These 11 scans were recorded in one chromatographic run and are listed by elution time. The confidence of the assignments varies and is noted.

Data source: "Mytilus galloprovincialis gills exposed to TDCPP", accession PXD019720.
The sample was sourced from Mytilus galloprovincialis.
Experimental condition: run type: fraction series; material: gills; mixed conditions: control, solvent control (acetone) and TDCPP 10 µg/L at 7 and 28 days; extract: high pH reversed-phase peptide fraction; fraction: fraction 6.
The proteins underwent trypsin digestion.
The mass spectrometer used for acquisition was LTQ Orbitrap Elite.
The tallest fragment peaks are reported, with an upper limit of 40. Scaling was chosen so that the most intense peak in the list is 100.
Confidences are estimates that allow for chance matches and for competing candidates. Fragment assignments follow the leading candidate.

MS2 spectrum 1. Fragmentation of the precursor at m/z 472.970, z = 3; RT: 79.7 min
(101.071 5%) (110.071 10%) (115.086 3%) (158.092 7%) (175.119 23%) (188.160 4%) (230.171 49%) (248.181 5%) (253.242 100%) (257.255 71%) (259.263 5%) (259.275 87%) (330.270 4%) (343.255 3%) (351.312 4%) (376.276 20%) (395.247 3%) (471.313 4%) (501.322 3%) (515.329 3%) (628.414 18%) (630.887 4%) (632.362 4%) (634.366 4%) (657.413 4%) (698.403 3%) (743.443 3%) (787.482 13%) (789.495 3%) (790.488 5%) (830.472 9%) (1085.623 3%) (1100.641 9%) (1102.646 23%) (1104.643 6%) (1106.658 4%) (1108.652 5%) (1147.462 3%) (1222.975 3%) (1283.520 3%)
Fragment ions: cleaved tag 230.17, y1 175.12, y5 628.41, y7 830.47, y1-NH3 158.09, imm. Q 101.07, b5 2+ 501.32, y4 515.33, b3 2+ 395.25, y6 743.44
Leading candidate: [TMT6plex]-K[TMT6plex]SDIVQLR
Est. probability: 0.85
Next best: [TMT6plex]-K[TMT6plex]SDLVQLR, probability 0.05
Leucine and isoleucine cannot be told apart here.

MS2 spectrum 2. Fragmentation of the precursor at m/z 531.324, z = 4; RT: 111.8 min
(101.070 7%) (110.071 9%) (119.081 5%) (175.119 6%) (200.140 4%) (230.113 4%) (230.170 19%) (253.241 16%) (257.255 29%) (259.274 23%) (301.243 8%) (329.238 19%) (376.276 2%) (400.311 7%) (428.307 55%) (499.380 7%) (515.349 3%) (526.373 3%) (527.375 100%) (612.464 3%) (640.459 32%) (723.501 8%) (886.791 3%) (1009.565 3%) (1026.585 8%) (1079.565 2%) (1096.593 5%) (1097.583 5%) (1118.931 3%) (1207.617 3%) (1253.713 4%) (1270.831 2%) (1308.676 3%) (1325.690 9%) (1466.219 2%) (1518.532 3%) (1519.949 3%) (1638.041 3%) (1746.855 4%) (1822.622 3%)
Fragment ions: b3 527.38, b2 428.31, b4 640.46, b1 329.24, cleaved tag 230.17, imm. H 110.07, b5-H2O 723.50, a1 301.24, y6 1026.59, a3 499.38, imm. Q 101.07, a2 400.31, y1 175.12, internal TQ 230.11, y8 1253.71, a4 612.46, y6-NH3 1009.57, y2-NH3 515.35
Leading candidate: [TMT6plex]-VVVITQNIDELHK[TMT6plex]R
Est. probability: 0.99

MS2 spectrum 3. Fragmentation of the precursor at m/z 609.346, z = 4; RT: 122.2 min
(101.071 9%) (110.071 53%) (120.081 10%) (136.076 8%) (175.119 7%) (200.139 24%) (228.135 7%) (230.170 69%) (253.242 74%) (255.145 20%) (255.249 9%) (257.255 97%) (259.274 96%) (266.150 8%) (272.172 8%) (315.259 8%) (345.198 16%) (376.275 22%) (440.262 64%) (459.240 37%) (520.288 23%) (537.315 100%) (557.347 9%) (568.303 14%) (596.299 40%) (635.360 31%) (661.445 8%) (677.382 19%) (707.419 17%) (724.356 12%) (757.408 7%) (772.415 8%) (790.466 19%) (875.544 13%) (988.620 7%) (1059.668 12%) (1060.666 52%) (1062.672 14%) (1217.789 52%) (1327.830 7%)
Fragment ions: y5 537.32, cleaved tag 230.17, y4 440.26, imm. H 110.07, b3 596.30, b2 459.24, y5-NH3 520.29, y2-NH3 255.15, internal GK[TMT6plex]FD 677.38, y7 707.42, b1 345.20, a3 568.30, b4 724.36, imm. F 120.08, imm. Q 101.07, y2 272.17, internal PPA 266.15, b9 2+ 757.41, y1 175.12
Leading candidate: [TMT6plex]-DNHQLGK[TMT6plex]FDLTGIPPAPR
Est. probability: 0.99

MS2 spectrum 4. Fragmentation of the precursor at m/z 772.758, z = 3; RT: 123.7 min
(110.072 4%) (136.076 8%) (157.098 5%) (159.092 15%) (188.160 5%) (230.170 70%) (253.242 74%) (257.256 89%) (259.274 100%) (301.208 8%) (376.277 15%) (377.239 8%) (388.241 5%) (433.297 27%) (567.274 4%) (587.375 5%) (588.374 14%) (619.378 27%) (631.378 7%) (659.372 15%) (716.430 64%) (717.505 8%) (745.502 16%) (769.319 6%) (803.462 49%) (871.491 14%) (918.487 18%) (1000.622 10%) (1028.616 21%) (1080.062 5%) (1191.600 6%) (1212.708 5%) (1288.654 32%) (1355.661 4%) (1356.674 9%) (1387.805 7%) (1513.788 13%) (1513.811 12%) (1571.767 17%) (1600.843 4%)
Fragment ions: cleaved tag 230.17, y4 716.43, y5 803.46, y9 1288.65, y2 433.30, y3 619.38, b6 1028.62, y6 918.49, y12 1571.77, b3 745.50, y1 376.28, imm. W 159.09, b10 1513.81, a6 1000.62, b1 301.21, a3 717.51, y8 1191.60, b2 388.24, b8 1212.71, b11 1600.84
Leading candidate: [TMT6plex]-ASK[TMT6plex]PGEPSWDSPWGK[TMT6plex]
Est. probability: 0.99

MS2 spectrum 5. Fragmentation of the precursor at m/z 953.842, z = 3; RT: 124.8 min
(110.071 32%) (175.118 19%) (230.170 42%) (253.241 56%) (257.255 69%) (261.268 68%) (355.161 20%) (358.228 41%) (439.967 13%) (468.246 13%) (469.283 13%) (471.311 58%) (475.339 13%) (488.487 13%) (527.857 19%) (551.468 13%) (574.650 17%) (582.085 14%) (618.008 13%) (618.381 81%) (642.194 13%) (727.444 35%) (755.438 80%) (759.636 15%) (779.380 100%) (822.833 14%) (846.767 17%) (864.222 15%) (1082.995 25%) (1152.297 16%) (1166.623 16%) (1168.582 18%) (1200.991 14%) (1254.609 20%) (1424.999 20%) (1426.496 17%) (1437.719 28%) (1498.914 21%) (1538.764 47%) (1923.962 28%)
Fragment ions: y7 779.38, b3 618.38, b4 755.44, b2 471.31, y12 1538.76, cleaved tag 230.17, b1 358.23, a4 727.44, imm. H 110.07, y11 1437.72, internal PEQ 355.16, y1 175.12, internal PEQL 468.25
Leading candidate: [TMT6plex]-QLFHPEQLVTGK[TMT6plex]EDAANNYAR
Est. probability: 0.90

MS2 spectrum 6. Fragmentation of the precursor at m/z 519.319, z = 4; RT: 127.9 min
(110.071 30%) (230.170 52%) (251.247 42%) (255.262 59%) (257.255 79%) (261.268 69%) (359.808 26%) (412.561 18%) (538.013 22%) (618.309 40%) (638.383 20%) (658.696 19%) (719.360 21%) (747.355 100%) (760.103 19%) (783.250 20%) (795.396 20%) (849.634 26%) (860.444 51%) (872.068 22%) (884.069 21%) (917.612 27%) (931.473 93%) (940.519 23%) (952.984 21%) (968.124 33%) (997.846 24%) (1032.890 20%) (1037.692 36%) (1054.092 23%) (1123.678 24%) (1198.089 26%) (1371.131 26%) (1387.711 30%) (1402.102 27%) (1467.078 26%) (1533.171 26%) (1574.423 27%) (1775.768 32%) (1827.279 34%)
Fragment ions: b4 747.36, b6 931.47, cleaved tag 230.17, b5 860.44, b3 618.31, y4 917.61, a4 719.36
Leading candidate: [TMT6plex]-VC[Carbamidomethyl]EEIAILPSK[TMT6plex]K[TMT6plex]
Est. probability: 0.90
From protein: Small ribosomal subunit protein eS17 (MGAL_10B054150, A0A8B6CSI5); Residues: 34-45; Protein's organism: Mytilus galloprovincialis

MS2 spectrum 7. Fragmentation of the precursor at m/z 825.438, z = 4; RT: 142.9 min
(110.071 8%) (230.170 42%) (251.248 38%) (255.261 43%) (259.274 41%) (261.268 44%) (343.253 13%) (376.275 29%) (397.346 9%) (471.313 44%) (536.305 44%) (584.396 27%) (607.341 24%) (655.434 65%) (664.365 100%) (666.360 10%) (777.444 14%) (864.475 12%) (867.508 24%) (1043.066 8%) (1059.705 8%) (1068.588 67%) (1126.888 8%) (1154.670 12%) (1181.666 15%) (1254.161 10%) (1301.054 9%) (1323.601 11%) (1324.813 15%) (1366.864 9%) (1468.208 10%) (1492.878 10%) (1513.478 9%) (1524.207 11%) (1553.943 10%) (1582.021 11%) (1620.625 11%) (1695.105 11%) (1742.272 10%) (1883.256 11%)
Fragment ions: y4 664.37, b9 1068.59, b4 655.43, y2 536.31, b2 471.31, cleaved tag 230.17, y1 376.28, b3 584.40, b6 867.51, y3 607.34, b10 1181.67, y5 777.44, b1 343.25, y6 864.48
Leading candidate: [TMT6plex]-IQIAPDSGGLPDRPC[Carbamidomethyl]QLTGSAASIGAC[Carbamidomethyl]K[TMT6plex]
Est. probability: 0.90
From protein: Far upstream element-binding protein (MGAL_10B027877, A0A8B6FWW3); Residues: 146-173; Protein's organism: Mytilus galloprovincialis

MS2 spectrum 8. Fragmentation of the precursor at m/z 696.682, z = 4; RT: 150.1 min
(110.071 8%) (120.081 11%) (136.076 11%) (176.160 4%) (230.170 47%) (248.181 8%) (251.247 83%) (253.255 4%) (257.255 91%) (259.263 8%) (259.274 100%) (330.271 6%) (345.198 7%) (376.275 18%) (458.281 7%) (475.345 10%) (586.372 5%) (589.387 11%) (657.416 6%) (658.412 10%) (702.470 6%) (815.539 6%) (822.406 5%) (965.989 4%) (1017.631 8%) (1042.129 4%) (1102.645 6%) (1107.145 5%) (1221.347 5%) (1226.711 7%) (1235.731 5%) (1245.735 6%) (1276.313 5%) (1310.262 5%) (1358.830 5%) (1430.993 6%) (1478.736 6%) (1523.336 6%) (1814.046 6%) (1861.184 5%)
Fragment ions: cleaved tag 230.17, y1 376.28, y3 589.39, y2 475.35, b1 345.20, b2 458.28, y4 702.47, b3 815.54
Leading candidate: [TMT6plex]-DLK[TMT6plex]PENLLLDDK[TMT6plex]LNVK[TMT6plex]
Est. probability: 0.90
From protein: non-specific serine/threonine protein kinase (MGAL_10B087898, A0A8B6FYR4); Residues: 140-155; Protein's organism: Mytilus galloprovincialis

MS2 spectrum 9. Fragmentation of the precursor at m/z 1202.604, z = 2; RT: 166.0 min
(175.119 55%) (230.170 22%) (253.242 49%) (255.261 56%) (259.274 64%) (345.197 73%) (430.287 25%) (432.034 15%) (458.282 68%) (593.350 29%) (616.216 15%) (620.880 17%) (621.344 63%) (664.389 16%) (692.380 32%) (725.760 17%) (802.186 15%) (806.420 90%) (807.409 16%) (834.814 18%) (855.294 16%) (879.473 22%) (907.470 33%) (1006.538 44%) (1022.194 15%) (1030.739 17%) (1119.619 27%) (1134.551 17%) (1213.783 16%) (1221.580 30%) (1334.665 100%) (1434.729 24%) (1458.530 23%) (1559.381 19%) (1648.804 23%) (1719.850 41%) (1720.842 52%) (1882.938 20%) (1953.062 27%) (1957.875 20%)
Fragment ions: y14-CH4SO 1334.67, b5 806.42, b1 345.20, b2 458.28, b3 621.34, y1 175.12, b7 1006.54, b6 907.47, b4 692.38, y13-CH4SO 1221.58, a3 593.35, b8 1119.62, a2 430.29, cleaved tag 230.17, a6 879.47, y12-CH4SO 1134.55, a4 664.39
Leading candidate: [TMT6plex]-DLYANTVLSGGSTM[Oxidation]FAGIADR
Est. probability: 0.90
From protein: Actin beta/gamma 1 (MGAL_10B046341, A0A8B6ERS1); Residues: 293-313; Protein's organism: Mytilus galloprovincialis

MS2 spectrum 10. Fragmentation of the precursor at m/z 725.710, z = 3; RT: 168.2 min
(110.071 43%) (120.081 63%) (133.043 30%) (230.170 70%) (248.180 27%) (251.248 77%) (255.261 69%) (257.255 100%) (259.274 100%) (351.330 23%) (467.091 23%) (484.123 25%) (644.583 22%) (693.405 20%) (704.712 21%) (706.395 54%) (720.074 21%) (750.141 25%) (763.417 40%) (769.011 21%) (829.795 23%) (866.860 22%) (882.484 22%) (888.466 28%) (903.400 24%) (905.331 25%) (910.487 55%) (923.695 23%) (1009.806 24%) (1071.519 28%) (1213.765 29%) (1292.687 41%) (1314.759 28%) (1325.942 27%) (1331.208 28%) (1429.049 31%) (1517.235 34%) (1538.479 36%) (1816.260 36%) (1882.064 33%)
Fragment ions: cleaved tag 230.17, imm. F 120.08, b6 910.49, b4 706.40, b5 763.42, imm. C(cam) 133.04
Leading candidate: [TMT6plex]-LTDFGFC[Carbamidomethyl]AQLSGDSAK[TMT6plex]
Est. probability: 0.60

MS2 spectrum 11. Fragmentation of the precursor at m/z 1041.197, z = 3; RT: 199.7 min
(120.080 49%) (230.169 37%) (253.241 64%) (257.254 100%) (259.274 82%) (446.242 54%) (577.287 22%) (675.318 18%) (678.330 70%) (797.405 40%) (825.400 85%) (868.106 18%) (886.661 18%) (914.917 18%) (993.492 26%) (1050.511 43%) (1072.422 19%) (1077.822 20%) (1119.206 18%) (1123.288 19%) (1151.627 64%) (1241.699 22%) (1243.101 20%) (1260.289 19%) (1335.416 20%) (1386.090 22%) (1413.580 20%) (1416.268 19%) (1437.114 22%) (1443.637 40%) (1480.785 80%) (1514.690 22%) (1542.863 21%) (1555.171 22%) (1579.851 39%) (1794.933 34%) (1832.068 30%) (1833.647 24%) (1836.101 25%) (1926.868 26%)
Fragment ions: b5 825.40, y10 1480.79, b4 678.33, y7 1151.63, b2 446.24, imm. F 120.08, b8 1050.51, b11 1443.64, a5 797.41, y11 1579.85, cleaved tag 230.17, b7 993.49, b3 577.29, y5-H2O 675.32
Leading candidate: [TMT6plex]-TDMTFPAGFMDVVTIDK[TMT6plex]TQENFR
Est. probability: 0.90
From protein: 40S ribosomal protein S4 (MGAL_10B081526, A0A8B6FLH7); Residues: 95-117; Protein's organism: Mytilus galloprovincialis